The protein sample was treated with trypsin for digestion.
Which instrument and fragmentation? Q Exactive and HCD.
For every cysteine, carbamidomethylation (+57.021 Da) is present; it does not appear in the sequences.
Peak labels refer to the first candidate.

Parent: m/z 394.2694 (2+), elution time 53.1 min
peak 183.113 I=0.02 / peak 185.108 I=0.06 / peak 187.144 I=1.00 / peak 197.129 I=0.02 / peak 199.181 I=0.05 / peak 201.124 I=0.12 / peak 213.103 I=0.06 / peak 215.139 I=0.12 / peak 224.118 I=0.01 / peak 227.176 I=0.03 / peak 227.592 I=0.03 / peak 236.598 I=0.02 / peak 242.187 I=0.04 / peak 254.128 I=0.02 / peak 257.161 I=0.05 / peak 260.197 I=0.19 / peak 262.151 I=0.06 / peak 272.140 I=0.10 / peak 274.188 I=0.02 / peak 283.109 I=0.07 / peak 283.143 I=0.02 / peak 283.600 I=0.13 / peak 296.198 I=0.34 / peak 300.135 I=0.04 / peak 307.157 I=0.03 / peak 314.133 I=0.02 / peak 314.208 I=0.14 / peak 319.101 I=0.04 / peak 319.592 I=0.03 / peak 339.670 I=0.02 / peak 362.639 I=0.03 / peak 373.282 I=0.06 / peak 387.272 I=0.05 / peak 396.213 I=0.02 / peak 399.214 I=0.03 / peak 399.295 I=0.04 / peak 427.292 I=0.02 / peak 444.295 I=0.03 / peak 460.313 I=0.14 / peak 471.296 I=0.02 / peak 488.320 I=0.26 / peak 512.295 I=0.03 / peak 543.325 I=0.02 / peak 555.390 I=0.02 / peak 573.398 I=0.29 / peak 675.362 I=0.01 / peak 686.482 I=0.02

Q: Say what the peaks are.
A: 260.20 y2, 373.28 y3, 460.31 y4, 573.40 y5, 686.48 y6, 215.14 b2, 242.19 y2-H2O, 555.39 y5-H2O, 197.13 b2-H2O, 187.14 a2, 183.11 int. LS-H2O, 199.18 int. LL-CO, 201.12 int. LS, 227.18 int. LL, 296.20 int. LLS-H2O, 314.21 int. LLS, 427.29 int. LLSL

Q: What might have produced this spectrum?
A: TLLSLLK [probable, 85%] / TLISLLK [unlikely, 5%] / TIISLIK [unlikely, 5%]

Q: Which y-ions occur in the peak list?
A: y2, y3, y4, y5 and y6.